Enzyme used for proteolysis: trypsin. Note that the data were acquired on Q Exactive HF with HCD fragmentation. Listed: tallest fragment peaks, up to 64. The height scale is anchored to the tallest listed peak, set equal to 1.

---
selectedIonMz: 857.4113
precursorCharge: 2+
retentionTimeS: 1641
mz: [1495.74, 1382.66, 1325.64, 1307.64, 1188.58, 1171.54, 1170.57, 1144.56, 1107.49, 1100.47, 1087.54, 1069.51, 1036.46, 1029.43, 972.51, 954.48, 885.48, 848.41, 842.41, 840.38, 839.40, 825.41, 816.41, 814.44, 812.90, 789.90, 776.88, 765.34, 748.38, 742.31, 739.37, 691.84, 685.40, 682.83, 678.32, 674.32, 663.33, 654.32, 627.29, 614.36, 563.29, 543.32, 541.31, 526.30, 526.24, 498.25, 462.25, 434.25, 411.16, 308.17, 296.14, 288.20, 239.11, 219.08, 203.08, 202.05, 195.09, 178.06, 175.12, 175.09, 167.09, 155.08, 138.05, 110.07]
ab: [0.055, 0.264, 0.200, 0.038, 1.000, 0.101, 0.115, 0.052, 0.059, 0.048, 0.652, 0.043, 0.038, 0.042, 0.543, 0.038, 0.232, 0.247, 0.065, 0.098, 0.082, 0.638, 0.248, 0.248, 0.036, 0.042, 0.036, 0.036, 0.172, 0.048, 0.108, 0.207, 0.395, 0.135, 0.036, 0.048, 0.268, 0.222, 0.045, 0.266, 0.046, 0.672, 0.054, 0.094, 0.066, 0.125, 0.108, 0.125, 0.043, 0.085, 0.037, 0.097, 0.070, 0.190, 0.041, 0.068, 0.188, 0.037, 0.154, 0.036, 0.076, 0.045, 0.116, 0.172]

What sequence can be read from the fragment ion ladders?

Converting the precursor at m/z 857.4113 (2+) to neutral mass gives 1712.808 Da.

y ladder (C-terminus first), start = water + proton (19.018):
y1 175.12: +156.10 = R
y2 288.20: +113.08 = L/I
y(n) 543.32: +255.12 = a gap that this step does not resolve
y(n) 614.36: +71.04 = A
y(n) 685.40: +71.04 = A
y(n) 814.44: +129.04 = E
y(n) 885.48: +71.04 = A
y(n) 972.51: +87.03 = S
y(n) 1087.54: +115.03 = D
y(n) 1188.58: +101.04 = T
y(n) 1325.64: +137.06 = H
y(n) 1382.66: +57.02 = G
y(n) 1495.74: +113.08 = L/I
What is left from the last y ion to MH+: 218.08 = a gap that could be A + M(+15.99), or M + S

b ladder, starting at 1.007 for a proton, read from the N-terminus:
b2 219.08: +218.07 = a gap that could be A + M(+15.99), or M + S
b(n) 526.24: +307.16 = a gap that this step does not resolve
b(n) 627.29: +101.05 = T
b(n) 742.31: +115.02 = D
b(n) 1029.43: +287.12 = a gap that could be T + W
b(n) 1100.47: +71.04 = A

These singly charged ions give only part of the sequence: (218.07 Da)LGHTDSAEAA(255.12 Da)LR. Any L could be I.

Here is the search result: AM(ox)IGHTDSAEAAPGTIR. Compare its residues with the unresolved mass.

Gap 218.07 -> AM(ox) (218.073)
Gap 255.12 -> PGT (255.122)
Calculated mass 1712.815 Da; observed 1712.808 Da.

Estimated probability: 99%
What each peak is: immonium H at 110.07, b2-CH4SO at 155.08, internal-GH-CO at 167.09, y1 at 175.12, internal-GH at 195.09, b2 at 219.08, internal-HT at 239.11, y2 at 288.20, internal-GHT at 296.14, internal-IGH at 308.17, internal-GHTD at 411.16, b5-CH4SO at 462.25, a5 at 498.25, b5 at 526.24, y5-NH3 at 526.30, y5 at 543.32, b6-CH4SO at 563.29, y6 at 614.36, b6 at 627.29, y13-H2O++ at 654.32, y13++ at 663.33, b7-CH4SO at 678.32, y14-H2O++ at 682.83, y7 at 685.40, y14++ at 691.84, y15-H2O++ at 739.37, b7 at 742.31, y15++ at 748.38, y16-H2O++ at 812.90, y8 at 814.44, precursor-CH4SO++ at 825.41, precursor-H2O++ at 848.41, y9 at 885.48, y10 at 972.51, b10 at 1029.43, b11-CH4SO at 1036.46, y11 at 1087.54, b11 at 1100.47, y12-H2O at 1170.57, y12 at 1188.58, y13-H2O at 1307.64, y13 at 1325.64, y14 at 1382.66, y15 at 1495.74